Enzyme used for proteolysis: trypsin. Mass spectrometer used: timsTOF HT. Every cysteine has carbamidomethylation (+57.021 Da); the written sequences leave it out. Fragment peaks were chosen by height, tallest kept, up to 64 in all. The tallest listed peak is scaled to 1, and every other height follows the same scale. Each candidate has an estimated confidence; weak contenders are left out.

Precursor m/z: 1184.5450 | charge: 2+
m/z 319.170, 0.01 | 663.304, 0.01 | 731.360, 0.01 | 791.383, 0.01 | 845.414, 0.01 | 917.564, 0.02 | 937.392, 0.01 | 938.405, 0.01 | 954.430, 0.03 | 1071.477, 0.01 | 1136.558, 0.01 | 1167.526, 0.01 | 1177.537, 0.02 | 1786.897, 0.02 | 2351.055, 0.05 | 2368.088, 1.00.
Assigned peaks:
* 319.170 = y3
* 731.360 = y7
* 845.414 = y8
* 663.304 = b6
* 791.383 = b8
* 954.430 = b9
* 937.392 = b9-NH3
Ranked matches: {"QVSSNFGAYPASQADNPDSISGR": "90%"}
Molecular formula: C99H150N30O38 | Monoisotopic mass: 2367.0727 Da | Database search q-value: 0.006